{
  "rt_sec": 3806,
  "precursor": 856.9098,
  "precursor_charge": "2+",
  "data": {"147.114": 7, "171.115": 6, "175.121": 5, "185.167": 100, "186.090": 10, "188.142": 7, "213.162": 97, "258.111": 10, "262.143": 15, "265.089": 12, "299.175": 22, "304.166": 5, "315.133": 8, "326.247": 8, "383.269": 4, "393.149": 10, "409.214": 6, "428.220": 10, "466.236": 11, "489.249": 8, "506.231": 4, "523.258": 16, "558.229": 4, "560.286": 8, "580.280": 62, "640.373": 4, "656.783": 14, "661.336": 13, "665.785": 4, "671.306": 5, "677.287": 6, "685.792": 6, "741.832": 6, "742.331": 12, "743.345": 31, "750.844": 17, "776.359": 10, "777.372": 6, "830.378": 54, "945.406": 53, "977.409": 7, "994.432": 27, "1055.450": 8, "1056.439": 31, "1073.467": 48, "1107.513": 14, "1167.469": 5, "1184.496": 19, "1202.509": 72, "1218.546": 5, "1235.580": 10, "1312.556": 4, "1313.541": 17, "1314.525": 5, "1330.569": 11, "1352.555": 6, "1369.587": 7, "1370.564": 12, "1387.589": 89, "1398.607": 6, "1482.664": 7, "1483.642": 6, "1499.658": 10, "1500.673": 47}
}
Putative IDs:
1. IVLGQEQDSYGGGFDK (confident, 99%)
Elemental formula: C75H113N19O27
Precursor mass error: -0.2 ppm
Cleavages seen: 14 of 15
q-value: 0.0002
Order not fixed by the main ion series: I1-V2
Interpreted peaks:
  147.114 y1
  262.143 y2
  409.214 y3
  466.236 y4
  523.258 y5
  580.280 y6
  743.345 y7
  830.378 y8
  945.406 y9
  1073.467 y10
  1202.509 y11
  1330.569 y12
  665.785 y12++
  1387.589 y13
  1500.673 y14
  750.844 y14++
  213.162 b2
  326.247 b3
  383.269 b4
  640.373 b6
  506.231 y5-NH3
  1055.450 y10-H2O
  1056.439 y10-NH3
  1184.496 y11-H2O
  1312.556 y12-H2O
  1313.541 y12-NH3
  656.783 y12-H2O++
  1369.587 y13-H2O
  1370.564 y13-NH3
  685.792 y13-NH3++
  1482.664 y14-H2O
  1483.642 y14-NH3
  741.832 y14-H2O++
  742.331 y14-NH3++
  185.167 a2
  171.115 int(LG)
  186.090 int(GQ)
  258.111 int(QE)
  299.175 int(LGQ)
  315.133 int(GQE)
  428.220 int(LGQE)

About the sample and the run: Species sampled: Sus scrofa. The sample: material: small intestinal submucosa; treatment: decellularized (commercial). Proteins were subjected to digestion with trypsin. The instrument in this experiment was Orbitrap Fusion.